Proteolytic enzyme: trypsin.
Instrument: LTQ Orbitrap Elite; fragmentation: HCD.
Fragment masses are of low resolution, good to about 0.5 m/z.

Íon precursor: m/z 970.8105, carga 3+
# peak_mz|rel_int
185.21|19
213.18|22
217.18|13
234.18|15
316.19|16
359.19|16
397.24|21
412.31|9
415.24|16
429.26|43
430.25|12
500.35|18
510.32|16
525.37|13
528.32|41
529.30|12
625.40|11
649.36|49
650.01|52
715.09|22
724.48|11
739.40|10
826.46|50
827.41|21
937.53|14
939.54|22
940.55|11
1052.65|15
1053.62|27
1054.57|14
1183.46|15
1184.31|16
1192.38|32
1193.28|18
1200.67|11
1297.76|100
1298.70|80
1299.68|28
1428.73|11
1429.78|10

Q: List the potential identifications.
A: IVTDVPVTNIGDNGSMPFNISNDIYSK
Match probability: 0.99

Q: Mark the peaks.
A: 1297.76 y11 | 1298.70 y11 13C | 826.46 y7 | 649.36 y11²⁺ | 429.26 b4 | 528.32 b5 | 1192.38 y22²⁺ | 1053.62 y9 | 939.54 y8 or b9 | 213.18 b2 | 715.09 y12²⁺ | 827.41 y7 13C | 397.24 y3 | 185.21 a2 | 500.35 a5 | 510.32 y4 | 1052.65 b10 | 234.18 y2 | 1054.57 y9 13C | 217.18 y2-NH3 | 529.30 b5 13C | 430.25 b4 13C | 1200.67 y10 | 625.40 b6 or y5 | 724.48 b7 | 1428.73 y12 | 1429.78 y12 13C | 739.40 y6

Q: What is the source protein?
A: Endoglucanase (Ccel_2392, B8I5I9, Ruminiclostridium cellulolyticum), residues 290 to 316.